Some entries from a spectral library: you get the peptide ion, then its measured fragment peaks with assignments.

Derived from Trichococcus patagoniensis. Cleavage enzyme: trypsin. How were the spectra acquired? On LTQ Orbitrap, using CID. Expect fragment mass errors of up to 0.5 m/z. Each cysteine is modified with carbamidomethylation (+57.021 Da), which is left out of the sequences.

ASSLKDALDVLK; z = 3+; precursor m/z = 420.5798
MZ 158.97 INT 564 b2
MZ 232.17 INT 989
MZ 312.94 INT 313
MZ 314.04 INT 266
MZ 315.27 INT 392
MZ 323.08 INT 259
MZ 326.16 INT 332
MZ 328.03 INT 296
MZ 339.67 INT 312
MZ 356.27 INT 589
MZ 361.52 INT 1037
MZ 362.27 INT 409
MZ 366.46 INT 261
MZ 376.80 INT 495
MZ 379.69 INT 476
MZ 384.28 INT 1008
MZ 385.01 INT 834 b8-H2O++ or b8-NH3++
MZ 393.70 INT 495 b8++
MZ 402.00 INT 3613
MZ 402.98 INT 3474
MZ 408.40 INT 10000
MZ 409.10 INT 893
MZ 409.93 INT 569
MZ 411.27 INT 665
MZ 451.12 INT 257
MZ 473.85 INT 504
MZ 474.46 INT 537
MZ 482.00 INT 300
MZ 507.81 INT 264 y9++
MZ 531.01 INT 323
MZ 542.43 INT 294
MZ 551.35 INT 7383 y10++
MZ 587.24 INT 314 y5
MZ 593.96 INT 335
MZ 594.75 INT 1510 y11++
MZ 599.61 INT 1559
MZ 600.21 INT 371
MZ 673.23 INT 279 b7
MZ 678.31 INT 276
MZ 773.24 INT 287 y7
Assignment confidence: 0.99